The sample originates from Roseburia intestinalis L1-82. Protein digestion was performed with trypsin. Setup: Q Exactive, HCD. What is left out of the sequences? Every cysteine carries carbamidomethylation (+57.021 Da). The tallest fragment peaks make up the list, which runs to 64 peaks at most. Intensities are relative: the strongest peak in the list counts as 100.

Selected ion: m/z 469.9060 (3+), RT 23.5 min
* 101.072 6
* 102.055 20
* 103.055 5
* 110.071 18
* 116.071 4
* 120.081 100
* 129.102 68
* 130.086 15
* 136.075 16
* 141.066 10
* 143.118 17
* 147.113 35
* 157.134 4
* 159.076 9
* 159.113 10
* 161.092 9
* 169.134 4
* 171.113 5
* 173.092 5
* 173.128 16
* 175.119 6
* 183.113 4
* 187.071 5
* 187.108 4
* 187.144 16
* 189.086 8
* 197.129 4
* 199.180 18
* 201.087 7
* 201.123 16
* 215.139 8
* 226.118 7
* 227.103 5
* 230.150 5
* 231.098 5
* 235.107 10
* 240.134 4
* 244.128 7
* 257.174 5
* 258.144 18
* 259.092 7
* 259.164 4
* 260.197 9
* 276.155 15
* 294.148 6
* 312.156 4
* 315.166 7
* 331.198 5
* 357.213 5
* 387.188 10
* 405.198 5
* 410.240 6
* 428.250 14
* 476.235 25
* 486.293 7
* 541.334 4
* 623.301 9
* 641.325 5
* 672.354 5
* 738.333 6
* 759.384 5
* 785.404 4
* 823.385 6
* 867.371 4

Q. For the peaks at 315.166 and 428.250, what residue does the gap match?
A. Taking the difference yields 113.084, in agreement with leucine or isoleucine (L/I), residue mass 113.084.

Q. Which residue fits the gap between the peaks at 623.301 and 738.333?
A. Between the peaks lies a gap of 115.032, matching aspartate (D), for which the residue mass is 115.027.

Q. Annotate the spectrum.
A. 147.11 (y1+ +K), 276.16 (y2+ +E), 405.20 (y3+ +E), 476.24 (y4+ +A), 623.30 (y5+ +F), 312.16 (y5++), 738.33 (y6+ +D), 867.37 (y7+ +E), 187.07 (b2+ +AD), 315.17 (b3+ +K), 428.25 (b4+ +I), 541.33 (b5+ +I), 785.40 (b7+ +ED), 129.10 (y1-H2O+), 130.09 (y1-NH3+), 258.14 (y2-H2O+), 387.19 (y3-H2O+), 410.24 (b4-H2O+), 159.08 (a2+), 173.09 (AE-CO internal), 201.09 (AE internal), 231.10 (EE-CO internal), 244.13 (DK internal), 259.09 (EE internal), 357.21 (DKI internal), 102.06 (imm E), 120.08 (imm F)

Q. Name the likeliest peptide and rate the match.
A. ADKIIEDFAEEK (confident)

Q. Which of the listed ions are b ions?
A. b2, b3, b4, b5 and b7.

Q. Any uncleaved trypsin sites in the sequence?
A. 1 left uncut: after K3.

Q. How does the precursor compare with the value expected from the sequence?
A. Calculated m/z 469.9049 implies an error of +2.3 ppm.